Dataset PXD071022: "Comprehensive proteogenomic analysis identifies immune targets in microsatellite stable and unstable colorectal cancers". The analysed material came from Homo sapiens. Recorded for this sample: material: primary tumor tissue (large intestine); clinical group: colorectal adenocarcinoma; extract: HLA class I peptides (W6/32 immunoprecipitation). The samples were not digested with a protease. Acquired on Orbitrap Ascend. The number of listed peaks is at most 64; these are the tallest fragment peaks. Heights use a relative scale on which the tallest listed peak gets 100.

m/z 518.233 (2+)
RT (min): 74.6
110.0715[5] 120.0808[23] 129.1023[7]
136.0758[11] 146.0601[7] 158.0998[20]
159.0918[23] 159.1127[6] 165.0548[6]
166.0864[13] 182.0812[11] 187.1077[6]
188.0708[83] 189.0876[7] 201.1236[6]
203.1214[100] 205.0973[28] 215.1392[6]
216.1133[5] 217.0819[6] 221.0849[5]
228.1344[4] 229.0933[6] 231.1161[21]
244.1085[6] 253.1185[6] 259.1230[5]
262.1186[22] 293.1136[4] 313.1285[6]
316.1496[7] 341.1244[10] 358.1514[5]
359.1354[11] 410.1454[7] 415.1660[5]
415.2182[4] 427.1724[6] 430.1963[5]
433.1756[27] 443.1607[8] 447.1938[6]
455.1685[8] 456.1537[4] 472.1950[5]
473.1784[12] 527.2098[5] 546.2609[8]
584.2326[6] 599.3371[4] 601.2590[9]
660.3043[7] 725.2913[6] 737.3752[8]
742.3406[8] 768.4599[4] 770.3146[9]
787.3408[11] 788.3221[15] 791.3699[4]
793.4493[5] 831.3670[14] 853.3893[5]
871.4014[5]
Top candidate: MVSDINNGW - confident, 99%
Modified residues: none
Molecular formula: C44H66N12O15S
Calculated monoisotopic mass: 1034.4491 Da
Intensity explained: 49%
Bond coverage: 6 of 8
Taxon: Homo sapiens
Precursor neutral mass: 1034.451 Da
Stretches of unproven order: M1-V2, S3-D4
Fragment assignments:
immonium W	159.0918
internal-VS-CO	159.1127
internal-VS	187.1077
a2	203.1214
y1	205.0973
internal-IN	228.1344
internal-NN	229.0933
b2	231.1161
y2-H2O	244.1085
y2	262.1186
internal-SDI	316.1496
y3-H2O	358.1514
y3-NH3	359.1354
b4-H2O	415.1660
internal-VSDI	415.2182
internal-SDIN	430.1963
b4	433.1756
y4-H2O	472.1950
y4-NH3	473.1784
b5	546.2609
b6	660.3043
y7-H2O	787.3408
y7-NH3	788.3221
b8	831.3670